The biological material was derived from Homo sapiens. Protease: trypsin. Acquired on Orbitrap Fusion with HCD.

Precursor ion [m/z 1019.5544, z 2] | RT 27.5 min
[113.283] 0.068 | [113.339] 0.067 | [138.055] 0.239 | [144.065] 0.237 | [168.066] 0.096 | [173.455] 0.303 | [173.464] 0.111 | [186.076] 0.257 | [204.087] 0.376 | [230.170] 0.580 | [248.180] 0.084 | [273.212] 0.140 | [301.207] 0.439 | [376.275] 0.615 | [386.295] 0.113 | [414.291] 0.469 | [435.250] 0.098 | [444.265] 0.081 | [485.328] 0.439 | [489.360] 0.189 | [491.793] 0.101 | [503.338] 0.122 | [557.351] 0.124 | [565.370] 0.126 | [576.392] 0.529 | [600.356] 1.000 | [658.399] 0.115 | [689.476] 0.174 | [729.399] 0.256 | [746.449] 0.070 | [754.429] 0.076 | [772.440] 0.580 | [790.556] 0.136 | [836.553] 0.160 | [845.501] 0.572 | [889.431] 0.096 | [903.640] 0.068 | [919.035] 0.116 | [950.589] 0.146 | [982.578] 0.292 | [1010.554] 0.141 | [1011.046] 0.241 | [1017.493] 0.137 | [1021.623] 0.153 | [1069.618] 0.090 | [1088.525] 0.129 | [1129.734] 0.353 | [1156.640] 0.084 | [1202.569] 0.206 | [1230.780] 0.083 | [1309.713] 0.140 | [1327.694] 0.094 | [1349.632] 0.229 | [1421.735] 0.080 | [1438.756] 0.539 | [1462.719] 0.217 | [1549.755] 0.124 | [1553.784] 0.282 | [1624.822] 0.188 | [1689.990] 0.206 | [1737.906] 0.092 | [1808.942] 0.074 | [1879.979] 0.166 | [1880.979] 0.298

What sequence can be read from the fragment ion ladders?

A neutral mass of 2037.094 Da follows from the precursor at m/z 1019.5544 with charge 2+.

Stepping through the y ions from the C-terminus, beginning from water plus a proton (19.018):
y1 376.275: +357.257 = K(+229.16)
y2 489.360: +113.085 = L/I
y3 576.392: +87.032 = S
y4 689.476: +113.084 = L/I
y6 950.589: +261.113 = possibly F + N (order not shown)
y7 1021.623: +71.034 = A
y9 1309.713: +288.090 = possibly C(+57.02) + Q (order not shown)
y10 1438.756: +129.043 = E
y11 1553.784: +115.028 = possibly D
y12 1624.822: +71.038 = A
y13 1737.906: +113.084 = L/I
From: last y ion; to: whole peptide (MH+); difference: 300.20 = A with the terminal +229.16

With a proton (1.007) as the starting point, the b ladder from the N-terminus reads:
b1 301.207: +300.200 = A with the terminal +229.16
b2 414.291: +113.084 = L/I
b3 485.328: +71.037 = A
b4 600.356: +115.028 = possibly D
b5 729.399: +129.043 = E
b6 889.431: +160.032 = C(+57.02)
b7 1017.493: +128.062 = Q
b8 1088.525: +71.032 = A
b9 1202.569: +114.044 = N
b10 1349.632: +147.063 = F
b11 1462.719: +113.087 = L/I
b12 1549.755: +87.036 = S
From the last b ion up to MH+ less water: 470.34 = possibly K(+229.16) + L/I (order not shown)

These singly charged ions give only part of the sequence: (tmt)-ALA<gap 115.028>EC(cam)QANFLSLK(tmt). Mass does not tell L from I, so L stands for either.

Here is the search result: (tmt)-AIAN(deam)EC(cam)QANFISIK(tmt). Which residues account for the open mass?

N(deam) weighs 115.027, for the gap of 115.028.
Whole peptide: calculated 2037.097 Da, measured 2037.094.

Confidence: very high
Ions assigned: 376.28 -> y1; 489.36 -> y2; 576.39 -> y3; 689.48 -> y4; 950.59 -> y6; 1021.62 -> y7; 1309.71 -> y9; 1438.76 -> y10; 1553.78 -> y11; 1624.82 -> y12; 1737.91 -> y13; 301.21 -> b1; 414.29 -> b2; 485.33 -> b3; 600.36 -> b4; 729.40 -> b5; 889.43 -> b6; 1017.49 -> b7; 1088.53 -> b8; 1202.57 -> b9; 1349.63 -> b10; 1462.72 -> b11; 1549.76 -> b12; 1421.74 -> y10-NH3; 273.21 -> a1; 386.30 -> a2; 1010.55 -> parent-H2O++; 1011.05 -> parent-NH3++; 230.17 -> intact tag